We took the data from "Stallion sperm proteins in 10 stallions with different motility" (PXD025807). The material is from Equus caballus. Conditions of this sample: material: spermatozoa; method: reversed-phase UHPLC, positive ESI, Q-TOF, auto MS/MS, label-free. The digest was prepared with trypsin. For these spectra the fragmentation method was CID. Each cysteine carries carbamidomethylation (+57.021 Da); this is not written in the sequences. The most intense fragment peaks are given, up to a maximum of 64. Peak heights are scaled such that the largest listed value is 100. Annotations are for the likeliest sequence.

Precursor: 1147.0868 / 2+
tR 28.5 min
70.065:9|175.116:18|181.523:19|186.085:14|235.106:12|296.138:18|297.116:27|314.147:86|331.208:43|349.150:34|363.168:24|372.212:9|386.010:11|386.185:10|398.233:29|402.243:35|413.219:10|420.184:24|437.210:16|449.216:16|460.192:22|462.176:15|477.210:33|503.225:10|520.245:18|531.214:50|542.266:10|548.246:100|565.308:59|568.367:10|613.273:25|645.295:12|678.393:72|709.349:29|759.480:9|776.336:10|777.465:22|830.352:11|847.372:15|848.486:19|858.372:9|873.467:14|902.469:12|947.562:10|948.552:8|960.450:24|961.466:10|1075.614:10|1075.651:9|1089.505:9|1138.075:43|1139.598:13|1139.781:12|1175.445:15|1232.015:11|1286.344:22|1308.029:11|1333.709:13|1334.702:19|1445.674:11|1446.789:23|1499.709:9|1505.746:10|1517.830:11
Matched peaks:
y1: 175.116
y3: 331.208
y4: 402.243
y5: 565.308
y6: 678.393
y7: 777.465
y8: 848.486
y9: 947.562
y10: 1075.614
y12: 1333.709
y13: 1446.789
y14: 1517.830
y16(2+): 873.467
b2: 186.085
b3: 314.147
b4: 477.210
b5: 548.246
b6: 645.295
b7: 776.336
b8: 847.372
b9: 960.450
b10: 1089.505
b13: 1445.674
b3-H2O: 296.138
b3-NH3: 297.116
b5-NH3: 531.214
b8-NH3: 830.352
b14-NH3: 1499.709
a4: 449.216
precursor-H2O(2+): 1138.075
YA internal: 235.106
GQY internal: 349.150
QYA internal: 363.168
PMAI internal: 413.219
GQYA internal: 420.184
PMAIE internal: 542.266
imm P: 70.065
y12 isotope: 1334.702
Possible peptides:
  QGQYAPMAIEEQVAVIYAGVR (secure)
Mods: none
Calculated mass: 2292.1573 Da
Mass error: +0.8 ppm
Matched intensity: 72%
Cleavages seen: 18 of 20
Precursor neutral mass: 2292.159 Da
Order not shown by the fragments: Q1-G2, G19-V20